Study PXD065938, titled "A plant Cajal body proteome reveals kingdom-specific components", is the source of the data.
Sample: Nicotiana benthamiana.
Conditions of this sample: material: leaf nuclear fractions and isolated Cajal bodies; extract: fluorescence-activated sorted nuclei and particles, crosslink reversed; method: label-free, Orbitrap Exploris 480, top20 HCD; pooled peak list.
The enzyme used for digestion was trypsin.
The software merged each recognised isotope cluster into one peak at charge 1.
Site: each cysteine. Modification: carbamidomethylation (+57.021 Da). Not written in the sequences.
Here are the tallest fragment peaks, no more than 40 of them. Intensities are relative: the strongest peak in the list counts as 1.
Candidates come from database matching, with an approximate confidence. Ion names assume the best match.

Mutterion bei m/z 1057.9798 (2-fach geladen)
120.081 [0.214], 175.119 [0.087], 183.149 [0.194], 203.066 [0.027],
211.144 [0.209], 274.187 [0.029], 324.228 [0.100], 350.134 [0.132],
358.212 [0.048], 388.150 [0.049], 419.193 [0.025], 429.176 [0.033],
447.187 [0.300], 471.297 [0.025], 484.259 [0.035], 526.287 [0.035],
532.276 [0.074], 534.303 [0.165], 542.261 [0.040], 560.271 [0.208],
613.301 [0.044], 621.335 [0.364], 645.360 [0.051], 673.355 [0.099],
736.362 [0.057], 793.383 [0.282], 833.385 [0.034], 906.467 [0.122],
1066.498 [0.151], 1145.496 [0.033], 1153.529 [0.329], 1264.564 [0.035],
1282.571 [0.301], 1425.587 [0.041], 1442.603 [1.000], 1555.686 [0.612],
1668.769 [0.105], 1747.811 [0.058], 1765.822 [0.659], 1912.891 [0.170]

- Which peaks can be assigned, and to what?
  120.081 -> F immonium, 175.119 -> y1, 183.149 -> int. PI-28, 203.066 -> b2, 211.144 -> int. PI, 274.187 -> y2, 324.228 -> int. PII, 350.134 -> b3, 358.212 -> int. FPI, 419.193 -> a4, 429.176 -> b4-18, 447.187 -> b4, 471.297 -> int. FPII, 484.259 -> int. PIIC, 532.276 -> a5, 534.303 -> y4, 542.261 -> b5-18, 560.271 -> b5, 613.301 -> int. PIICE, 621.335 -> y5, 645.360 -> a6, 673.355 -> b6, 736.362 -> y6, 793.383 -> y7, 833.385 -> b7, 906.467 -> y8, 1066.498 -> y9, 1153.529 -> y10, 1264.564 -> y11-18, 1282.571 -> y11, 1425.587 -> y12-17, 1442.603 -> y12, 1555.686 -> y13, 1668.769 -> y14, 1747.811 -> y15-18, 1765.822 -> y15, 1912.891 -> y16

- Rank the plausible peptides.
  {"SDFPIICESCLGDSPYVR": "firm, 99%"}

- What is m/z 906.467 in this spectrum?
  m/z 906.467 is assigned as y8, that is, the last 8 residues (LGDSPYVR), charge 1+.

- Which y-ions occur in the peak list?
  y1, y2, y4, y5, y6, y7, y8, y9, y10, y11, y12, y13, y14, y15 and y16.